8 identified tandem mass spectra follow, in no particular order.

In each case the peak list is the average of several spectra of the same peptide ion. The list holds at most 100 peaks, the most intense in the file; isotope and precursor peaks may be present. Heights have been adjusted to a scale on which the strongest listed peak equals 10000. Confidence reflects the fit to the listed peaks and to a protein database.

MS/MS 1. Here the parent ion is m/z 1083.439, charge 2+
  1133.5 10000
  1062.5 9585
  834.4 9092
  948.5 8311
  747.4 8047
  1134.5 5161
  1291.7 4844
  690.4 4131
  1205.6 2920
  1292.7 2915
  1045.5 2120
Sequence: WEQSNDDSAANNSGGEGGTGGR
Reliability: 90%
Not ruled out: nothing close
Mods: none | Elemental formula: C83H124N30O39
Peaks accounted for: y8 (690.4), y9 +G (747.4), y10 +S (834.4), y11 +N (948.5), y12 +N (1062.5), y13 +A (1133.5), y15 +SA (1291.7), y12-NH3 (1045.5), y13 isotope (1134.5), y15 isotope (1292.7)

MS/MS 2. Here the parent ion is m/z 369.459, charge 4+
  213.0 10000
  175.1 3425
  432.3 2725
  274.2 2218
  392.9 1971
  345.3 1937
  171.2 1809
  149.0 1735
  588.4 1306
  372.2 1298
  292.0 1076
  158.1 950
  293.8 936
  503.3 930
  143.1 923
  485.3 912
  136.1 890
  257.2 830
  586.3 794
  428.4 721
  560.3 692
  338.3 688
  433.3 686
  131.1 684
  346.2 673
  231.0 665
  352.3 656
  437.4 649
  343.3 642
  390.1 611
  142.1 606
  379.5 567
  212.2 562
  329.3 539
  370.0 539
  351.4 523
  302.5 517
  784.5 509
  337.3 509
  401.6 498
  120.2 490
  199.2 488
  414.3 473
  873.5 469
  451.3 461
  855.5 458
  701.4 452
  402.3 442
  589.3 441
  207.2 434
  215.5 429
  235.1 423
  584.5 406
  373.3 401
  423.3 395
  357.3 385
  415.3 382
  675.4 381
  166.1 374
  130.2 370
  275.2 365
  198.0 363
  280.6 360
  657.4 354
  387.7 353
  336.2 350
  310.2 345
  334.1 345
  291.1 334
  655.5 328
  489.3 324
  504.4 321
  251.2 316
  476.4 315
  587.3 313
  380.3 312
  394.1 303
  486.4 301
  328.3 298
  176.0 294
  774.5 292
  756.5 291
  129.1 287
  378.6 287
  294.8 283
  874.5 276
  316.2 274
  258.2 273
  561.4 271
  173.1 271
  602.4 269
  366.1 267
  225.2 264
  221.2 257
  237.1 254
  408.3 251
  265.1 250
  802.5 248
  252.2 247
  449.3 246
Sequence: VVHDHLTAVASAVR
Reliability: 99%
Not ruled out: nothing close
Mods: none | Elemental formula: C64H107N21O19
Peaks accounted for: y1 +R (175.1), y2 +V (274.2), y3 +A (345.3), y4 +S (432.3), y5 +A (503.3), y6 +V (602.4), y8 +TA (774.5), b2 +VV (199.2), b3 +H (336.2), b4 +D (451.3), b5 +H (588.4), b6 +L (701.4), b7 +T (802.5), b8 +A (873.5), b8^3 (292.0), y1-NH3 (158.1), y2-NH3 (257.2), y5-H2O (485.3), b7-H2O^2 (392.9), a2 (171.2), y5-H2O isotope (486.4), y5 isotope (504.4), b5 isotope (589.3), b8 isotope (874.5)

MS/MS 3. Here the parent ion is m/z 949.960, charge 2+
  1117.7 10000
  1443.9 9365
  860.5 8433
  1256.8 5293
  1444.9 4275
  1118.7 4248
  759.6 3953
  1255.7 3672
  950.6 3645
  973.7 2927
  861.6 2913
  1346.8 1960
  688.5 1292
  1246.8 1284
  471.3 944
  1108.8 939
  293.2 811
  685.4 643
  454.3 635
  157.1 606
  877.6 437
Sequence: YYEPTQGSITVAGEDIR
Reliability: 90%
Not ruled out: nothing close
Mods: none | Elemental formula: C83H127N21O30
Peaks accounted for: y7 (759.6), y8 +T (860.5), y9 +I (973.7), y11 +GS (1117.7), y13 +TQ (1346.8), y14 +P (1443.9), y1-H2O (157.1), y8 isotope (861.6), y11 isotope (1118.7), y14 isotope (1444.9)

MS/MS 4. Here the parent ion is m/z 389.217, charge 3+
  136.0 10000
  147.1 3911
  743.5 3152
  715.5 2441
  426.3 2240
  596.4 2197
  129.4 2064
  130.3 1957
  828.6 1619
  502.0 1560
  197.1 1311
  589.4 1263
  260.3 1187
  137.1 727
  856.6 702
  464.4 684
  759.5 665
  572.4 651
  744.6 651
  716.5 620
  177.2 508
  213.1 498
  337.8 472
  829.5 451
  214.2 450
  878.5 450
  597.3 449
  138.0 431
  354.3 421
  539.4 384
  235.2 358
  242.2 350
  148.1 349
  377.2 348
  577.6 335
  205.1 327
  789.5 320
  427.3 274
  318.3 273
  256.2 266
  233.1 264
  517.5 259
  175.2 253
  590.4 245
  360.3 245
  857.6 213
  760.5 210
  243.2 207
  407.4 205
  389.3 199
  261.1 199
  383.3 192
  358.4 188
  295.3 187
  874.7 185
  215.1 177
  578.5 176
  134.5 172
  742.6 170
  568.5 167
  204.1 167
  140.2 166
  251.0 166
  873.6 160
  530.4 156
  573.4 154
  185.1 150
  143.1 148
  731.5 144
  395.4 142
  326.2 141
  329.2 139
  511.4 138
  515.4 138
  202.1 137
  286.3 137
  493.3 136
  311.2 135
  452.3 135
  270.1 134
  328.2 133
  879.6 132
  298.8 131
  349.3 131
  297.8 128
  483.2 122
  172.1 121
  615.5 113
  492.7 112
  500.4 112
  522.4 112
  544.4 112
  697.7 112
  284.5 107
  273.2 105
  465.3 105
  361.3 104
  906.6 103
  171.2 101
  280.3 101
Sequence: YGRPDLGFLK
Reliability: 99%
Not ruled out: nothing close
Mods: none | Elemental formula: C55H84N14O14
Peaks accounted for: y1 +K (147.1), y2 +L (260.3), y3 +F (407.4), y4 +G (464.4), y5 +L (577.6), y7 +PD (789.5), y9^2 +GR (502.0), b3 +YGR (377.2), b5 +PD (589.4), b7 +LG (759.5), b3-NH3 (360.3), Y immonium (136.0), y4 isotope (465.3), b5 isotope (590.4), b7 isotope (760.5)

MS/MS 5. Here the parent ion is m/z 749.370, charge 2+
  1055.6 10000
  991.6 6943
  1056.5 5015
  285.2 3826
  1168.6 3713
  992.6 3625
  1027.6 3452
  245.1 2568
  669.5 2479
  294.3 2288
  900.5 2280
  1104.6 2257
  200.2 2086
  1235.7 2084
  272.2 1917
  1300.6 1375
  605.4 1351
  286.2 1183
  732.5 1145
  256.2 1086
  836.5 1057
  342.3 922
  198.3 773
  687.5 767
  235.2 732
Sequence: VVMLGVDDM[+15.9949]DIFK
Reliability: 90%
Not ruled out: nothing close
Mods: oxidation on M9 | Elemental formula: C66H108N14O21S2
Peaks accounted for: y2 +FK (294.3), y5 +M[+15.9949]DI (669.5), y9 (1055.6), y10 +L (1168.6), y9 isotope (1056.5)

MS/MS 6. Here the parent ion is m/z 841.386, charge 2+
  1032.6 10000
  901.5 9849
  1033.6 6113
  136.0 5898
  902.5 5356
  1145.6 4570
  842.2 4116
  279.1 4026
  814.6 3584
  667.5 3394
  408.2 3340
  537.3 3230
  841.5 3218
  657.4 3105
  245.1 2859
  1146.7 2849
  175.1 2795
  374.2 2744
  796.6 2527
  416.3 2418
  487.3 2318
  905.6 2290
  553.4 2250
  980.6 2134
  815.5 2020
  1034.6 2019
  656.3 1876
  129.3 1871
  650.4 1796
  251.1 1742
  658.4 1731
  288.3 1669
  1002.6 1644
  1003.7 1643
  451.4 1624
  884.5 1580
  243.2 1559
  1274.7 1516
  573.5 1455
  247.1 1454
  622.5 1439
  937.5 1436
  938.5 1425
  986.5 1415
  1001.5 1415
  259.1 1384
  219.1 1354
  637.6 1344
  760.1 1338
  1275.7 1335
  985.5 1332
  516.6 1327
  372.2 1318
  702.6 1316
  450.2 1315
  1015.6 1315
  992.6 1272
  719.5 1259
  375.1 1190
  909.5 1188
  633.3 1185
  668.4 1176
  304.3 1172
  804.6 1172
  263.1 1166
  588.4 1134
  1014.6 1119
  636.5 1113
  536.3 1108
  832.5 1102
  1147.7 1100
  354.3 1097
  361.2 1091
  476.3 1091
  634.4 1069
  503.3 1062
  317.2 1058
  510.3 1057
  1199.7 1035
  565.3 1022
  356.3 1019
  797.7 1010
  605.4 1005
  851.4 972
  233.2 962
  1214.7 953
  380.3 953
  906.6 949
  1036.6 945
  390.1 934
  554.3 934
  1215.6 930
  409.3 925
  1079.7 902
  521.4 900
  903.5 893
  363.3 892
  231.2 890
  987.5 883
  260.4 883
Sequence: YDEELMSFNHQIR
Reliability: 99%
Not ruled out: nothing close
Mods: none | Elemental formula: C73H108N20O24S
Peaks accounted for: y1 +R (175.1), y2 +I (288.3), y3 +Q (416.3), y4 +H (553.4), y5 +N (667.5), y6 +F (814.6), y7 +S (901.5), y7^2 (451.4), y8 +M (1032.6), y9 +L (1145.6), y9^2 (573.5), y10 +E (1274.7), y11^2 +E (702.6), y12^2 +D (760.1), b2 +YD (279.1), b3 +E (408.2), b4 +E (537.3), b5 +L (650.4), y7-NH3 (884.5), b3-H2O (390.1), a2 (251.1), a3 (380.3), prec-H2O^2 (832.5), b3 isotope (409.3), y4 isotope (554.3), y5 isotope (668.4), y6 isotope (815.5), y7 isotope (902.5), y8 isotope (1033.6), y9 isotope (1146.7), y10 isotope (1275.7)

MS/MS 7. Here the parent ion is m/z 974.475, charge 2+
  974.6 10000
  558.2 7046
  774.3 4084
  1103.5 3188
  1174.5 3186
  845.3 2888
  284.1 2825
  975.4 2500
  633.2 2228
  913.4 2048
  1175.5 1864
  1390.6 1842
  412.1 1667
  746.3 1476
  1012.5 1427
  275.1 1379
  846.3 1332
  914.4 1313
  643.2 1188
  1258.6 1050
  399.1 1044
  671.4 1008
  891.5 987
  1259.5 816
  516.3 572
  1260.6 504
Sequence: VYC[+57.0215]THIAPDYGLPWQK
Reliability: 90%
Not ruled out: nothing close
Mods: carbamidomethylation on C3 | Elemental formula: C91H130N22O24S
Peaks accounted for: y2 +QK (275.1), y4 +PW (558.2), y5 +L (671.4), y7 +YG (891.5), y9 +PD (1103.5), y10 +A (1174.5), b6 (774.3), b7 +A (845.3), b12 (1390.6), b5-H2O (643.2), a5 (633.2), a6 (746.3), b7 isotope (846.3), y10 isotope (1175.5)

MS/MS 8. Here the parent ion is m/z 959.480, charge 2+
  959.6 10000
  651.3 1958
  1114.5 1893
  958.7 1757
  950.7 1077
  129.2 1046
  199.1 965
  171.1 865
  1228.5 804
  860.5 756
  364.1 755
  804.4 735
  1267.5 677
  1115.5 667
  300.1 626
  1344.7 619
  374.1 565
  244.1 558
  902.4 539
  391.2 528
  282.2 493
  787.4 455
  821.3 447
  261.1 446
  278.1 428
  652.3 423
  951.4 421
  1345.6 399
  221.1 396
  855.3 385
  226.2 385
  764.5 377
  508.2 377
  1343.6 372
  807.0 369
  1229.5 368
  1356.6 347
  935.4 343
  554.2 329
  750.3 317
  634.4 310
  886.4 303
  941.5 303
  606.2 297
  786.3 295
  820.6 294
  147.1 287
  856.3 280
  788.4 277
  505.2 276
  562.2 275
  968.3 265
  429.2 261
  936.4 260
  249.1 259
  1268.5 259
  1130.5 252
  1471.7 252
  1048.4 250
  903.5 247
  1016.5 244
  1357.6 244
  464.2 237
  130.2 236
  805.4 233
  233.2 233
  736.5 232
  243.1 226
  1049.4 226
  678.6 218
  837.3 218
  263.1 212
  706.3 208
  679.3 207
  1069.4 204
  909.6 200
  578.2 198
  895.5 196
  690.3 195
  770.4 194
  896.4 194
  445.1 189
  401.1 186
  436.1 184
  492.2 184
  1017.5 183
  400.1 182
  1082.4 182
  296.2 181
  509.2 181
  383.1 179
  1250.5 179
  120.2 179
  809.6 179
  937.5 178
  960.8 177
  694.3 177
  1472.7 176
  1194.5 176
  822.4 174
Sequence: VVTFDKNPDNHPYLMK
Reliability: 99%
Not ruled out: nothing close
Mods: none | Elemental formula: C87H132N22O25S | Species: Zea mays
Peaks accounted for: y1 +K (147.1), y2 +M (278.1), y3 +L (391.2), y4 +Y (554.2), y5 +P (651.3), y6 +H (788.4), y7 +N (902.4), y8 +D (1017.5), y9 +P (1114.5), y10 +N (1228.5), y11 +K (1356.6), y12 +D (1471.7), y12^2 (736.5), y14^2 +TF (860.5), b2 +VV (199.1), b3 +T (300.1), b5 +FD (562.2), b6 +K (690.3), b7 +N (804.4), b9 +PD (1016.5), b10 +N (1130.5), b11 +H (1267.5), y2-NH3 (261.1), y6-H2O (770.4), b3-H2O (282.2), b4-H2O (429.2), b7-H2O (786.3), b7-NH3 (787.4), b11-NH3 (1250.5), a2 (171.1), prec-H2O^2 (950.7), F immonium (120.2), y5 isotope (652.3), b7 isotope (805.4), y7 isotope (903.5), y9 isotope (1115.5), y10 isotope (1229.5), b11 isotope (1268.5), y11 isotope (1357.6), y12 isotope (1472.7)

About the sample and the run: The sample under study is from Zea mays. Fragmentation by HCD. Fragment m/z values are accurate only to about 0.5.